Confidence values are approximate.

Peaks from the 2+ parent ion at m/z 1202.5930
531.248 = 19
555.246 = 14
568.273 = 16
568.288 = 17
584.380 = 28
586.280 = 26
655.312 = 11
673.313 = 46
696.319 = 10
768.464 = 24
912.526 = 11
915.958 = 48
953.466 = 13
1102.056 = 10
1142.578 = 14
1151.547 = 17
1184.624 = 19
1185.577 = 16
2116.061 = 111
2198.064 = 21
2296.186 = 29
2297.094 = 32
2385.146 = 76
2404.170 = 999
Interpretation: NSSPSISPNTSFASDGSPSPLGGIK - 90%
Theoretical neutral mass: 2403.1554 Da; Matched intensity: 79%; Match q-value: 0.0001; Stretches of unproven order: N1-S2, P4-I6, P8-D15, G16-S17, P18-S19, P20-K25
Peak identities: 584.380 y(6) | 768.464 y(8) | 912.526 y(10) | 2116.061 y(22) | 1102.056 y(23) 2+ | 586.280 b(6) | 673.313 b(7) | 568.273 b(6)-H2O | 655.312 b(7)-H2O | 2404.170 precursor

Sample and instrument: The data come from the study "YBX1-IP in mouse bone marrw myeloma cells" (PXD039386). The sample analysed here came from Mus musculus. Recorded for this sample: material: bone marrow myeloma cells; treatment: immunoprecipitation with anti-YBX1 antibody; extract: YBX1 immunoprecipitate, in-gel trypsin digest. Proteolysis was carried out with trypsin. Fragmentation was carried out by CID, with Q Exactive HF as the instrument.